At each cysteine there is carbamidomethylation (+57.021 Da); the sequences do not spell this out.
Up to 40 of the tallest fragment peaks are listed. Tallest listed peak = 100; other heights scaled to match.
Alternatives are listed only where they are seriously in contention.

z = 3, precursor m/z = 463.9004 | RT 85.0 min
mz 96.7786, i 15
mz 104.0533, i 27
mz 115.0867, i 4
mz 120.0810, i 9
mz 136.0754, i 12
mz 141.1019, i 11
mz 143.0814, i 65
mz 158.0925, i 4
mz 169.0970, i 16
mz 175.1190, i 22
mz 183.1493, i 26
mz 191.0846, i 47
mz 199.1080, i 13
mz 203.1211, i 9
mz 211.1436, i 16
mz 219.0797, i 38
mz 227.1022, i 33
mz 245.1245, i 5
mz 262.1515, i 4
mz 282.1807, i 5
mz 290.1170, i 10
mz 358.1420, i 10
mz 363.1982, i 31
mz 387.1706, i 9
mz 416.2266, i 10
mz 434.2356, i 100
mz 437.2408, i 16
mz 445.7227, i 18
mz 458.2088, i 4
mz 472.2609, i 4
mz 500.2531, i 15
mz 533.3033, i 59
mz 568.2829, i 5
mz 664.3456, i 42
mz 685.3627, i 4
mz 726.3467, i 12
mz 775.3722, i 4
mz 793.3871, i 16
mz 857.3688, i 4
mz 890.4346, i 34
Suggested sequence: SMAPLPEMVATSR (confidence 99%)
Mods: none; Formula: C58H100N16O19S2; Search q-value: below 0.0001; Species: Escherichia coli; Neutral mass: 1388.679 Da; Order not fixed by the main ion series: S1-M2
Matched peaks:
mz 96.7786, i 15, ion unknown
mz 104.0533, i 27, ion immonium M
mz 115.0867, i 4, ion unknown
mz 120.0810, i 9, ion unknown
mz 136.0754, i 12, ion unknown
mz 141.1019, i 11, ion int AP-CO
mz 143.0814, i 65, ion unknown
mz 158.0925, i 4, ion y_1-NH3
mz 169.0970, i 16, ion int AP
mz 175.1190, i 22, ion y_1
mz 183.1493, i 26, ion int PL-CO
mz 191.0846, i 47, ion a_2
mz 199.1080, i 13, ion int PE-CO
mz 203.1211, i 9, ion unknown
mz 211.1436, i 16, ion int PL
mz 219.0797, i 38, ion b_2
mz 227.1022, i 33, ion int PE
mz 245.1245, i 5, ion y_2-NH3
mz 262.1515, i 4, ion y_2
mz 282.1807, i 5, ion int APL
mz 290.1170, i 10, ion b_3
mz 358.1420, i 10, ion int PEM
mz 363.1982, i 31, ion y_3
mz 387.1706, i 9, ion b_4
mz 416.2266, i 10, ion y_4-H2O
mz 434.2356, i 100, ion y_4
mz 437.2408, i 16, ion int PLPE
mz 445.7227, i 18, ion y_8^2
mz 458.2088, i 4, ion unknown
mz 472.2609, i 4, ion a_5
mz 500.2531, i 15, ion b_5
mz 533.3033, i 59, ion y_5
mz 568.2829, i 5, ion int PLPEM
mz 664.3456, i 42, ion y_6
mz 685.3627, i 4, ion unknown
mz 726.3467, i 12, ion b_7
mz 775.3722, i 4, ion y_7-H2O
mz 793.3871, i 16, ion y_7
mz 857.3688, i 4, ion unknown
mz 890.4346, i 34, ion y_8

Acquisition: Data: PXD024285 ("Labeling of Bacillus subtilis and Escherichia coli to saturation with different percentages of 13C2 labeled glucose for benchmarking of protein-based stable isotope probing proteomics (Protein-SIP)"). Species in the dataset: Escherichia coli and Bacillus subtilis subsp. subtilis 6051-HGW. Benchmark for protein-based stable isotope probing: Escherichia coli and Bacillus subtilis pure cultures were grown to saturation labeling with glucose in which 0 to 10% was replaced by single-carbon labeled 13C2 glucose (eight levels, triplicate cultures). Proteomes were measured to test algorithms estimating 13C content of peptides. Conditions of this sample: strain: K12; material: cells; medium: M9 minimal medium with glucose; treatment: glucose-2-13C labeling; dose: 0% 13C2 glucose (natural abundance). The protease here was trypsin. The mass spectrometer used was Q Exactive Plus, with HCD as the fragmentation method.